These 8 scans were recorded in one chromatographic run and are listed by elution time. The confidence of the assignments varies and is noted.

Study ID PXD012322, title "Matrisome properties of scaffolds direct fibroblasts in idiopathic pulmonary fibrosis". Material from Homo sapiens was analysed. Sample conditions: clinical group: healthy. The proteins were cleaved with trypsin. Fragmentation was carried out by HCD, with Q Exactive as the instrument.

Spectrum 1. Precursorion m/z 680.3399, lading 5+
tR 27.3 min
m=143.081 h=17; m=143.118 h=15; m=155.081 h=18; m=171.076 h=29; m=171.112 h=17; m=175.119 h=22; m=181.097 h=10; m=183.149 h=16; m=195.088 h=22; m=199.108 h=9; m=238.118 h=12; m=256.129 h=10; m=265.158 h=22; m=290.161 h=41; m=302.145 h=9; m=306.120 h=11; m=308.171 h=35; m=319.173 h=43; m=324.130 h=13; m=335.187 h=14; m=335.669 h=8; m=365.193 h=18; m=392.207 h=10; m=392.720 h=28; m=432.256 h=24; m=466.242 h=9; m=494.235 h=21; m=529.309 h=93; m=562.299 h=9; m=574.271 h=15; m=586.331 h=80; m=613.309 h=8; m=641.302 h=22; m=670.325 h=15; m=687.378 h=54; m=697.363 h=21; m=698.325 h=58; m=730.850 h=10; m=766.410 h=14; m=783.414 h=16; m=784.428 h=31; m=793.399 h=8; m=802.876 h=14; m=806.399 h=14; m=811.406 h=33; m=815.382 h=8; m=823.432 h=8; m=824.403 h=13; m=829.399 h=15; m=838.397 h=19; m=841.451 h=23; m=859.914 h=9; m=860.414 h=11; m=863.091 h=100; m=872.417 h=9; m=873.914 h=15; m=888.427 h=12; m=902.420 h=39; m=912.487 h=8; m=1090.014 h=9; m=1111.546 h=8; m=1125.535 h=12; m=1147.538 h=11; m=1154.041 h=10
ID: GLHGEFGLP[Oxidation]GP[Oxidation]AGPRGERGPP[Oxidation]GESGAAGPTGPIGSR - unlikely; or GLHGEFGLP[Oxidation]GPAGP[Oxidation]RGERGPP[Oxidation]GESGAAGPTGPIGSR - unlikely; or GLHGEFGLP[Oxidation]GPAGPRGERGP[Oxidation]P[Oxidation]GESGAAGPTGPIGSR - unlikely
Explained peaks (top candidate):
143.081 internal-AA
143.118 a2
155.081 internal-GP
171.076 internal-P[Oxidation]G
171.112 b2
175.119 y1
181.097 internal-PT-18
195.088 internal-HG
199.108 internal-PT
238.118 internal-GPT-18
256.129 internal-GPT
265.158 y5^2+
290.161 b3-18
302.145 y3-17
306.120 internal-HGE-18
308.171 b3
319.173 y3
324.130 internal-HGE
335.187 y7-18^2+
365.193 b4
392.720 y8^2+
432.256 y4
466.242 a5
494.235 b5
529.309 y5
586.331 y6
613.309 a6
641.302 b6
670.325 a7
687.378 y7
698.325 b7
783.414 a8
784.428 y8
793.399 b8-18
806.399 y26^3+
811.406 b8
829.399 b26^3+
841.451 y9
863.091 y28^3+
912.487 y10

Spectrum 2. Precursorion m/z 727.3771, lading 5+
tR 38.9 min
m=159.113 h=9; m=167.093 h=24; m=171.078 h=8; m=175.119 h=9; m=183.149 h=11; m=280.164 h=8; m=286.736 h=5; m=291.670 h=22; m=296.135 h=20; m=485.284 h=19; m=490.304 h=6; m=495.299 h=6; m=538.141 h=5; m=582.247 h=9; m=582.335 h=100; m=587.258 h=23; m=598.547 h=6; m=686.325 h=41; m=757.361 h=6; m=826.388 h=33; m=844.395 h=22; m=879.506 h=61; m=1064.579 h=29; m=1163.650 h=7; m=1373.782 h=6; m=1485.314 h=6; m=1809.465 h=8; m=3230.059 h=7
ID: [Carbamidomethyl]-HTFSGVASVESSSGEAFHVGKTPIVGQPSIPGGPVR - possible
Explained peaks:
167.093 a1
175.119 y1
291.670 y6^2+
296.135 b2
485.284 y5
582.335 y6
587.258 b5
686.325 b6
757.361 b7
826.388 b8-18
844.395 b8
879.506 y9
1064.579 y11
1163.650 y12
1373.782 y14

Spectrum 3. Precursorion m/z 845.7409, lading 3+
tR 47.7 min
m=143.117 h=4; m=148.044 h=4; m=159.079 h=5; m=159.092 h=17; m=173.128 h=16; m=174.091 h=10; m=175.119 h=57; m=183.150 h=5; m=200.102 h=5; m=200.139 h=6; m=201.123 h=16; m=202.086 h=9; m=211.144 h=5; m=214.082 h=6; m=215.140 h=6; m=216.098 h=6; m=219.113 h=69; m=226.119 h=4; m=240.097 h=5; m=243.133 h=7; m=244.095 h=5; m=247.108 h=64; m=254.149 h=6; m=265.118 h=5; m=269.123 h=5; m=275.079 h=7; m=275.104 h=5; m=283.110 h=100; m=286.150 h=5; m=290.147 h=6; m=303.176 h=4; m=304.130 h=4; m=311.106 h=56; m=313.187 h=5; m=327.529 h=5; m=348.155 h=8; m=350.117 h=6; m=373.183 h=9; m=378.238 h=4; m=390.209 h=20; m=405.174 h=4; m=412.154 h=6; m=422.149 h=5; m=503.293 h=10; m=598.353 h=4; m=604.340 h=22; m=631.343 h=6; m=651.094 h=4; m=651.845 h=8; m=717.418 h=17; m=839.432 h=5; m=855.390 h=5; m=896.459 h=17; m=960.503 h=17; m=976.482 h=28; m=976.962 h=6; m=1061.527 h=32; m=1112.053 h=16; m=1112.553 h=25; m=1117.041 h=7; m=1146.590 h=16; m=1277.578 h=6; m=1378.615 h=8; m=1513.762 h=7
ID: M[Oxidation]YTGLC[Carbamidomethyl]NFVERWDQLTLSQR selected as M+2 - confident
Calculated mass: 2532.1890 Da; Bonds covered: 14 of 19; Protein match: Metalloproteinase inhibitor 3 (TIMP3, P35625); Protein's organism: Homo sapiens; Stretches of unproven order: M1-Y2, G4-L5, F8-E10, D13-Q14
Explained peaks:
159.092 immonium W
173.128 internal-LS-28
175.119 y1
201.123 internal-LS
215.140 internal-LT
216.098 internal-SQ
244.095 internal-DQ
247.108 b2-64
265.118 internal-YT
275.079 internal-C[Carbamidomethyl]N
283.110 a2
286.150 y2-17
303.176 y2
311.106 b2
348.155 b3-64
373.183 y3-17
390.209 y3
405.174 b4-64
412.154 b3
422.149 internal-C[Carbamidomethyl]NF
503.293 y4
604.340 y5
651.845 y10^2+
717.418 y6
839.432 y13^2+
896.459 y14^2+
960.503 y8
976.482 y15^2+
1061.527 y17^2+
1112.053 y18^2+
1112.553 y18^2+ isotope
1146.590 y9
1513.762 y12-17

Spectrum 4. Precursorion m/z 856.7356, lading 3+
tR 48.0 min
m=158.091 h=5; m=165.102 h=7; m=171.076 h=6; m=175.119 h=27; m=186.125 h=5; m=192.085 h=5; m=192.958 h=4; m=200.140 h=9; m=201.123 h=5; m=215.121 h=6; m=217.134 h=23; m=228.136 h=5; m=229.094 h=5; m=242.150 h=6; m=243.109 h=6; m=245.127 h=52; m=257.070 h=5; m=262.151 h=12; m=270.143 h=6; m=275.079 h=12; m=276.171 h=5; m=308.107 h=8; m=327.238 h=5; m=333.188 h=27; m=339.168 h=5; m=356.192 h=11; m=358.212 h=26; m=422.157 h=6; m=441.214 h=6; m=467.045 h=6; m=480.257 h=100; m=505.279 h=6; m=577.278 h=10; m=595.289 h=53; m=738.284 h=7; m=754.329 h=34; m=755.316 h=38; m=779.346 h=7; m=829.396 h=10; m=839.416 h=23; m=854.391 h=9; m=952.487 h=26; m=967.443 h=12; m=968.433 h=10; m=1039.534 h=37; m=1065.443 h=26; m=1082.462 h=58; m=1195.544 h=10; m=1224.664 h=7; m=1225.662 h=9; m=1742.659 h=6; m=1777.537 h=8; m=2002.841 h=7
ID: KFSTMPFLFC[Carbamidomethyl]NINNVC[Carbamidomethyl]N[Deamidated]FASR - probable; or KFSTMPFLFC[Carbamidomethyl]NIN[Deamidated]NVC[Carbamidomethyl]NFASR - unlikely
Calculated mass: 2567.1760 Da; Bonds covered: 13 of 20; Protein match: Collagen alpha-1(IV) chain (COL4A1, P02462); Protein's organism: Homo sapiens; Stretches of unproven order: K1-F2, S3-M5, P6-F7, F9-N11, C16-N17
Explained peaks (top candidate):
158.091 y1-17
175.119 y1
200.140 internal-NI-28
228.136 internal-NI
229.094 internal-NN
245.127 y2-17
262.151 y2
275.079 internal-C[Carbamidomethyl]N
276.171 b2
308.107 internal-FC[Carbamidomethyl]
333.188 y3
358.212 internal-PFL
480.257 y4
505.279 internal-PFLF
577.278 b5-18
595.289 b5
738.284 y6-17
755.316 y6
839.416 b7
854.391 y7
952.487 b8
968.433 y8
1065.443 y9-17
1082.462 y9
1195.544 y10

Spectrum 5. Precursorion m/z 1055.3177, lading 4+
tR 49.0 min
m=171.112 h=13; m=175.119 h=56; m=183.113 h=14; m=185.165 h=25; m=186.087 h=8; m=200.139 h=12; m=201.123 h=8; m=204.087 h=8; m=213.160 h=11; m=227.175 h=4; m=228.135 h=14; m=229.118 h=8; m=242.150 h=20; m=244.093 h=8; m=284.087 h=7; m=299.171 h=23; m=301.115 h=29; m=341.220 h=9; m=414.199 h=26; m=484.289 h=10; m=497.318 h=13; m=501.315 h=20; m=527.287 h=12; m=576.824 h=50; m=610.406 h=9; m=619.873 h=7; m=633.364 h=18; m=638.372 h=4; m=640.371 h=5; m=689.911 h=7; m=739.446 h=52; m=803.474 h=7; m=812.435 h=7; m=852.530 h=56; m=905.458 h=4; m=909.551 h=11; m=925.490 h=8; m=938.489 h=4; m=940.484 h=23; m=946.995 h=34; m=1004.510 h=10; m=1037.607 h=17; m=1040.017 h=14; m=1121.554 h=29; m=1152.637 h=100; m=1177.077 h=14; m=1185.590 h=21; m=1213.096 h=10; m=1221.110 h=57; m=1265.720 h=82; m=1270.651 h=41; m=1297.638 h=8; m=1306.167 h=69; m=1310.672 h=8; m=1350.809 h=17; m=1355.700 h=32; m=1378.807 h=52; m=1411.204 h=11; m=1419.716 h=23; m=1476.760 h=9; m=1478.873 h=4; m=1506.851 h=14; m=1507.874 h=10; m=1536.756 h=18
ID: VIQRLEIGQDLIQVAVAQYADTVRPEFYFNTHPTKR selected as M+2 - confident
Calculated mass: 4215.2229 Da; Bonds covered: 25 of 35; Protein match: Collagen alpha-3(VI) chain (COL6A3, P12111); Protein's organism: Homo sapiens; Stretches of unproven order: V1-I2, T22-R24, P25-E26, F27-T31, P33-K35
Explained peaks:
171.112 internal-IG
175.119 y1
183.113 internal-TV-18
185.165 a2
186.087 internal-GQ
200.139 internal-QV-28
201.123 internal-TV
213.160 b2
227.175 internal-LI
228.135 internal-QV
229.118 internal-DL
242.150 internal-IQ
244.093 internal-QD
299.171 internal-IGQ
301.115 internal-GQD
341.220 b3
414.199 internal-IGQD
484.289 y4-17
497.318 b4
501.315 y4
576.824 b10^2+
610.406 b5
633.364 b11^2+
638.372 y5
689.911 b12^2+
739.446 b6
803.474 b14^2+
852.530 b7
909.551 b8
938.489 y15-17^2+
946.995 y15^2+
1004.510 y16^2+
1037.607 b9
1040.017 y17^2+
1121.554 y18^2+
1152.637 b10
1177.077 y19-17^2+
1185.590 y19^2+
1221.110 y20^2+
1265.720 b11
1270.651 y21^2+
1297.638 y22-17^2+
1306.167 y22^2+
1310.672 y10
1350.809 a12
1355.700 y23^2+
1378.807 b12
1411.204 y24-17^2+
1419.716 y24^2+
1478.873 a13
1506.851 b13
1536.756 y12

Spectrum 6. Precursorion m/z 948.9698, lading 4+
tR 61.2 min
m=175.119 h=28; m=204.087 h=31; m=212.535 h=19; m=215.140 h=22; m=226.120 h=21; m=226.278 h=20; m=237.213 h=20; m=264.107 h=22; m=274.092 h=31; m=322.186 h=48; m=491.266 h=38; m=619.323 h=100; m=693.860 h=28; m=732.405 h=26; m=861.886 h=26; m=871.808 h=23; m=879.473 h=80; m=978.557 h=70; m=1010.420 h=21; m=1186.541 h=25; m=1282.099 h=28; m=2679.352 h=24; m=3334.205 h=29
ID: SSIM[Oxidation]AFAIGN[Deamidated]KGADQAELEEIAFDSSLVFIPAEFR selected as M+2 - possible; or SSIM[Oxidation]AFAIGNKGADQ[Deamidated]AELEEIAFDSSLVFIPAEFR selected as M+2 - unlikely; or SSIM[Oxidation]AFAIGNKGADQAELEEIAFDSSLVFIPAEFR selected as M+3 - unlikely
Explained peaks (top candidate):
175.119 y1
226.120 y3^2+
322.186 y2
619.323 y5
732.405 y6
879.473 y7
978.557 y8

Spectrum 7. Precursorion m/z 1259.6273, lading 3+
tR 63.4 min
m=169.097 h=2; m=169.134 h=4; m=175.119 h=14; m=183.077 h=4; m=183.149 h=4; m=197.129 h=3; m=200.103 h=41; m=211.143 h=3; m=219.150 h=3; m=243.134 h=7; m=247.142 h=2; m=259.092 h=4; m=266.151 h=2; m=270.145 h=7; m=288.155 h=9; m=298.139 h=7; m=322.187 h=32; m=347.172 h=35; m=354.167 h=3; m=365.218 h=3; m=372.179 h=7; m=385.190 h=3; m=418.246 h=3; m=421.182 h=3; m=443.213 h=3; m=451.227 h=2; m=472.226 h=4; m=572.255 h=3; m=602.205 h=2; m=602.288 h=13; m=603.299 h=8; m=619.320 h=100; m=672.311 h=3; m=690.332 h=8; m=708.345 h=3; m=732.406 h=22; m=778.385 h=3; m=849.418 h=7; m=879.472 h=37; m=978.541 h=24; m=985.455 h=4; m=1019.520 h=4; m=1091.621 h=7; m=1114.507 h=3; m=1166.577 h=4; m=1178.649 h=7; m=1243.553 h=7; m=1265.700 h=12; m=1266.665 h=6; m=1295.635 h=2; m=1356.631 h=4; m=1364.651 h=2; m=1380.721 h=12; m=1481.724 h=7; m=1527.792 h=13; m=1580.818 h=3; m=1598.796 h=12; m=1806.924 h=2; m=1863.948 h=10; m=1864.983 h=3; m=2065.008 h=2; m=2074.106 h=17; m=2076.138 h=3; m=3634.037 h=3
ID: SSIMAFAIGN[Deamidated]KGADQAELEEIAFDSSLVFIPAEFR selected as M+2 - probable
Calculated mass: 3773.8498 Da; Bonds covered: 16 of 34; Protein match: Collagen alpha-3(VI) chain (COL6A3, P12111); Protein's organism: Homo sapiens; Stretches of unproven order: S1-I3, M4-A7, I8-D14, Q15-I21, P31-A32
Explained peaks:
169.097 internal-PA
175.119 y1
183.149 internal-IP-28
200.103 internal-QA
211.143 internal-IP
219.150 internal-VF-28
243.134 internal-EL
247.142 internal-VF
259.092 internal-EE
270.145 b3-18
288.155 b3
298.139 internal-PAE
322.187 y2
354.167 internal-ELE-18
372.179 internal-ELE
443.213 internal-AELE
451.227 y3
472.226 b5-18
602.288 y5-17
619.320 y5
690.332 b7-18
708.345 b7
732.406 y6
879.472 y7
978.541 y8
1091.621 y9
1178.649 y10
1265.700 y11
1364.651 b14
1380.721 y12
1527.792 y13
1580.818 y14-18
1598.796 y14

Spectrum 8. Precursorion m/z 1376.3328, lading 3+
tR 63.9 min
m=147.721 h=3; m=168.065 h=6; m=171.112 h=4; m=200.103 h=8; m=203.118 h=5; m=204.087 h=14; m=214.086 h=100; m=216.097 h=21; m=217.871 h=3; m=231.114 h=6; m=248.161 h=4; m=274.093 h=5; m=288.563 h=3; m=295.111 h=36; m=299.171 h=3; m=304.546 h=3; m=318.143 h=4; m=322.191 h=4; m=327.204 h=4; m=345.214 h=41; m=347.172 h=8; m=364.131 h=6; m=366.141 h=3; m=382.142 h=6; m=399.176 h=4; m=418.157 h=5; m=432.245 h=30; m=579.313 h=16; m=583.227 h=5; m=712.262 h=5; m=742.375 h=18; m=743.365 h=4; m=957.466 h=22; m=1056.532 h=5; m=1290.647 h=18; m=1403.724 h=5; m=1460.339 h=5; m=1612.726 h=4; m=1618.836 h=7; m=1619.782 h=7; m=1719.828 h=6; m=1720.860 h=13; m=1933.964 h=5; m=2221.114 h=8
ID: FM[Oxidation]SQSDISNAIDQMAHIGQTTLTGSALSFVSQYFSPTK selected as M+2 - probable
Calculated mass: 4123.9507 Da; Bonds covered: 15 of 37; Protein match: Collagen alpha-6(VI) chain (COL6A6, A6NMZ7); Protein's organism: Homo sapiens; Stretches of unproven order: F1-M2, Q4-D6, I7-T20, T21-L22, G24-A26, S28-F29, S31-Q32, T37-K38
Explained peaks:
171.112 internal-IG
216.097 internal-SQ
231.114 b2-64
248.161 y2
295.111 b2
299.171 internal-NAI
318.143 b3-64
327.204 y3-18
345.214 y3
364.131 b3-18
382.142 b3
418.157 internal-SQSD
432.245 y4
579.313 y5
712.262 b6
742.375 y6
957.466 y8
1056.532 y9
1290.647 y11
1403.724 y12
1618.836 y15
1619.782 b31-17^2+
1719.828 y16
1933.964 y18